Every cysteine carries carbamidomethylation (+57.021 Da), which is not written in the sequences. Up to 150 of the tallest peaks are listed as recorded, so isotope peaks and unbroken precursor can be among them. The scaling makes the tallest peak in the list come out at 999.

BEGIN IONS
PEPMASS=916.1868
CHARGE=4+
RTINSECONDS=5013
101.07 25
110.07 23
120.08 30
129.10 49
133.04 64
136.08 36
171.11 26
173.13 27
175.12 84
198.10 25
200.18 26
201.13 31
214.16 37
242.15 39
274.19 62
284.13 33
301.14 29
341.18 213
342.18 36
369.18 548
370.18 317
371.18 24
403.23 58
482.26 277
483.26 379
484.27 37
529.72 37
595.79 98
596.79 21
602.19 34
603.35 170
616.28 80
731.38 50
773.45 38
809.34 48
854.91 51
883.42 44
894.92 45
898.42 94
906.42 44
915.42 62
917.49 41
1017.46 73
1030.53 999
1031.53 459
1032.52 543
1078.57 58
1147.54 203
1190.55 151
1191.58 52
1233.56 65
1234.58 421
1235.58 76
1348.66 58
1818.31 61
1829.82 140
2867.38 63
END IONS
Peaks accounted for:
* 175.12 = y1 +R
* 274.19 = y2 +V
* 403.23 = y3 +E
* 603.35 = y5 +TV
* 773.45 = y7 +GI
* 1030.53 = y9 +PC
* 1190.55 = y10 +C
* 595.79 = y10^2
* 616.28 = b5
* 898.42 = b8 +PAN
* 529.72 = b9^2 +C
* 242.15 = internal-AAV
* 284.13 = internal-DAP
* 101.07 = immonium Q
* 133.04 = immonium C(cam)
First choice: RLCDAPANCM[+15.9949]TPTIVAQAAVDSLCPCGITVEVR
Confidence: 0.90
Mods: oxidation on M10; Formula: C150H253N45O51S5; Theoretical neutral mass: 3660.7191 Da; Matched intensity: 29%; Backbone bonds with an ion: 10 of 32; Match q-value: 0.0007; Observed mass: 3660.718 Da; Order not fixed by the main ion series: R1-A5, P6-N8, M10-L23, P25-C26, G27-I28, T29-V30

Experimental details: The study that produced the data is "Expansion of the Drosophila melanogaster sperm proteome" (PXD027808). Taxon: Drosophila melanogaster. Sperm in LDS buffer with reducing agent, 1D SDS-PAGE, in-gel trypsin digestion; nano C18 EASY-spray column, 120 min acetonitrile gradient; Q Exactive, data-dependent Top 20 MS/MS. The digesting enzyme was trypsin. Run on Q Exactive.